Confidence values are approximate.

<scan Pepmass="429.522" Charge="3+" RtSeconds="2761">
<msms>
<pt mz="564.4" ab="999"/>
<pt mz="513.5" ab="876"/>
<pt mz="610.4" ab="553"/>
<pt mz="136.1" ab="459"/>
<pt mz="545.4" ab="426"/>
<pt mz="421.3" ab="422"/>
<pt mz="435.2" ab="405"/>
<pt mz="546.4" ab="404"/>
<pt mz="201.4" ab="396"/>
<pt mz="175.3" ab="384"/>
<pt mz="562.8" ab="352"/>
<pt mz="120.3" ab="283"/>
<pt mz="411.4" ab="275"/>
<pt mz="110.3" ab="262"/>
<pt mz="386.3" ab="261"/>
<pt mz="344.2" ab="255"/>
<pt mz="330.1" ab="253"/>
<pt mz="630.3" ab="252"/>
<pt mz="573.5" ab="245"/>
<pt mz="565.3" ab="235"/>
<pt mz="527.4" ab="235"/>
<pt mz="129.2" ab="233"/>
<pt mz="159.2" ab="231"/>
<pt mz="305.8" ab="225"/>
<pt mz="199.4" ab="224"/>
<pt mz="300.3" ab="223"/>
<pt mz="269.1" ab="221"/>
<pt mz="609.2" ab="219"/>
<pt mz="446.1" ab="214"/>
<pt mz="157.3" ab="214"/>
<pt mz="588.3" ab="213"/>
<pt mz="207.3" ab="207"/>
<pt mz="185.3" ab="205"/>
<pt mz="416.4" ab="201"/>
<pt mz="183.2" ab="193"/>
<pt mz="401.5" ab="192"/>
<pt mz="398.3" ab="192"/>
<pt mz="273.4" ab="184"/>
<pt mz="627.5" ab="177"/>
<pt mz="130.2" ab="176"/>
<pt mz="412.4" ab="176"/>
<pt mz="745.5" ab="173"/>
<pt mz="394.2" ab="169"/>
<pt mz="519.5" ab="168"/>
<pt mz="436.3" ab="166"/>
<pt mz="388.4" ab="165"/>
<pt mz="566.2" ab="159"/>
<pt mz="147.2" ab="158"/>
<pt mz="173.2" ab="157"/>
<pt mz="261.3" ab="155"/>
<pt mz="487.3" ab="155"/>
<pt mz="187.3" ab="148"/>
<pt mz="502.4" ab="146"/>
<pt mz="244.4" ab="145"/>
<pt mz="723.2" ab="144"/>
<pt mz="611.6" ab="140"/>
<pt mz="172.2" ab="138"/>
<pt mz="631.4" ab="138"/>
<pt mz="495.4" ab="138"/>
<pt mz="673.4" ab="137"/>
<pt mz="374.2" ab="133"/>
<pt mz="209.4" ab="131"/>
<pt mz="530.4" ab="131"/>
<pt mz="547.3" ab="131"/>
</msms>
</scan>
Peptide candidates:
1. HMEDPLEMER 0.98
Modifications: none; Chemical formula: C52H83N15O19S2; Calculated mass: 1285.5431 Da; Intensity explained: 21%; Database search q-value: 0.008; Protein: Cytoglobin (Cygb, Q9CX80); Species: Mus musculus; Order not fixed by the main ion series: H1-M2, D4-P5, M8-E9
Ion assignments:
mz,ion
175.3,y1
269.1,b2
305.8,b5^2+
398.3,b3
435.2,y3
436.3,y3 isotope
564.4,y4
565.3,y4 isotope
610.4,b5

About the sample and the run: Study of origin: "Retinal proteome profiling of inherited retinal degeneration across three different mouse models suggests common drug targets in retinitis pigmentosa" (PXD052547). The sample originates from Mus musculus. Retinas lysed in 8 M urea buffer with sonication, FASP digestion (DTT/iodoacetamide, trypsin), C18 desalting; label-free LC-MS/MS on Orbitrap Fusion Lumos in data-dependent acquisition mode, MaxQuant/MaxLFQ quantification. The sample: material: retina; genotype: RhoP23H/WT heterozygous; health: retinitis pigmentosa model (autosomal dominant). The proteins were cleaved with trypsin. Instrument and fragmentation method: Orbitrap Fusion Lumos, HCD. Fragment tolerance: 0.5 m/z.